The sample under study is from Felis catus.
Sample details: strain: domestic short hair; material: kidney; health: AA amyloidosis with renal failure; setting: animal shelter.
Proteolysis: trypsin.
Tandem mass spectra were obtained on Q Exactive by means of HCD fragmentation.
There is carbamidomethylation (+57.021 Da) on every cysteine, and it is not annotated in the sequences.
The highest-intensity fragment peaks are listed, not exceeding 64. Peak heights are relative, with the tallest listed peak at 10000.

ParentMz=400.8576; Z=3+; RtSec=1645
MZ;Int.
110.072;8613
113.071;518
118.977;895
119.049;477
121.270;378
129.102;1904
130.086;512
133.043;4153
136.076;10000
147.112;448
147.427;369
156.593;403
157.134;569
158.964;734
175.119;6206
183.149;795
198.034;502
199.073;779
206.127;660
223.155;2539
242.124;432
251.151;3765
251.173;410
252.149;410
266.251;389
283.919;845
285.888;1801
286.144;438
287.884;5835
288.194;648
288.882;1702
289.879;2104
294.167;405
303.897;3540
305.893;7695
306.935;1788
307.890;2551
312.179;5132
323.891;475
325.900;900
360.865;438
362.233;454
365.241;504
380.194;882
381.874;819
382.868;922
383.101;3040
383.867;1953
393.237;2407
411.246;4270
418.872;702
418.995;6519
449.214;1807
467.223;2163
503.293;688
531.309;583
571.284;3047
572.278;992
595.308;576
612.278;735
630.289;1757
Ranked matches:
1) HLESYCVHR | confident, 99%
PTMs: only the fixed ones
Molecular formula: C51H77N17O15S
Mass error: +0.3 ppm
Share of listed intensity explained: 50%
Protein match: NADH dehydrogenase [ubiquinone] 1 beta subcomplex subunit 9 (NDUFB9, A0ABI7YNV7)
Position in protein: 26-34
Species: Felis catus
Observed mass: 1199.551 Da
Residues the ladder does not order: H1-L2
Marked peaks: 110.072 = immonium H, 133.043 = immonium C(cam), 136.076 = immonium Y, 156.593 = y(2)++, 175.119 = y(1), 206.127 = y(3)++, 223.155 = a(2), 251.151 = b(2), 286.144 = y(4)++, 294.167 = y(2)-H2O, 312.179 = y(2), 380.194 = b(3), 393.237 = y(3)-H2O, 411.246 = y(3), 449.214 = b(4)-H2O, 467.223 = b(4), 571.284 = y(4), 612.278 = b(5)-H2O, 630.289 = b(5)